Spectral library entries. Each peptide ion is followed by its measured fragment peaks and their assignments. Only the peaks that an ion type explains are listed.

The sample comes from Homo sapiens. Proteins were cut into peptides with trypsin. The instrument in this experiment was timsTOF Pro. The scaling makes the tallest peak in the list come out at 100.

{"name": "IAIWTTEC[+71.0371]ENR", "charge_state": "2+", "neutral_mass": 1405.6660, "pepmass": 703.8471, "productMz": [298.21, 402.67, 484.29, 546.24, 546.72, 567.32, 592.25, 602.77, 695.34, 721.29, 804.34, 822.34, 905.37, 923.39, 1091.46, 1109.47, 1222.54, 1293.59], "ab": [8, 4, 7, 6, 9, 4, 17, 7, 5, 12, 5, 57, 11, 100, 5, 64, 14, 3], "annotation": ["b3", "y6-H2O²⁺", "b4", "y8-H2O²⁺", "y8-NH3²⁺", "b5-H2O", "y4", "y9-H2O²⁺", "p-NH3²⁺", "y5", "y6-H2O", "y6", "y7-H2O", "y7", "y8-H2O", "y8", "y9", "y10"]}
Reliability: almost certain